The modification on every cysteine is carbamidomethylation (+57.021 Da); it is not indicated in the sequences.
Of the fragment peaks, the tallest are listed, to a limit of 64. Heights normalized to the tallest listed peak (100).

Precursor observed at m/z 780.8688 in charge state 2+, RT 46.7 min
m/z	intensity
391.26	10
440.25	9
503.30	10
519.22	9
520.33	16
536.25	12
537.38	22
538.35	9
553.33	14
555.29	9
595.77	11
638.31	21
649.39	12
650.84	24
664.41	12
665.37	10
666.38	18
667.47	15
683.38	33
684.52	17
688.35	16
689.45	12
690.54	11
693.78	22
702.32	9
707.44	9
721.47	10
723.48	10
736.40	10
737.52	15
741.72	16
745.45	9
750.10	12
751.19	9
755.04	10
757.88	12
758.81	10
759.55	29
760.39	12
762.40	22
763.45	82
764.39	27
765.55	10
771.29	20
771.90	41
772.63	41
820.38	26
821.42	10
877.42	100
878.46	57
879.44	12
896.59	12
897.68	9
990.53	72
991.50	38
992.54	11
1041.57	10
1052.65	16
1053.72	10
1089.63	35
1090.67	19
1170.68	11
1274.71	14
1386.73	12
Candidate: GTQGQVLGHYETDR
P(correct): 0.99
Other possibilities: nothing close
Molecular formula: C65H101N21O24
Calculated monoisotopic mass: 1559.7328 Da
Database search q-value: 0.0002
From protein: Tetratricopeptide repeat protein (MXAN_0945, Q1DDR7)
Measured neutral mass: 1559.723 Da
Labelled peaks: y3 = 391.26; y4-NH3 = 503.30; y4 = 520.33; b6-H2O = 553.33; y5-NH3 or b7-H2O = 666.38; y5 = 683.38; b8-H2O = 723.48; parent-H2O++ = 771.90; y6 = 820.38; y6 isotope = 821.42; y7 = 877.42; y8 = 990.53; y8 isotope = 991.50; b10 = 1041.57; y9 = 1089.63; y9 isotope = 1090.67; b11 = 1170.68; y11 = 1274.71; b13 = 1386.73

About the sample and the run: Species sampled: Myxococcus xanthus DK 1622. Recorded for this sample: strain: DK1622; material: colony cells from interaction zone; medium: CTT agar (1.5%); pairing: wild type with wild type (non-boundary); genotype: wild type. The enzyme used for digestion was trypsin. Fragmentation: CID; instrument: LTQ Orbitrap Velos. Fragment m/z values are accurate only to about 0.5.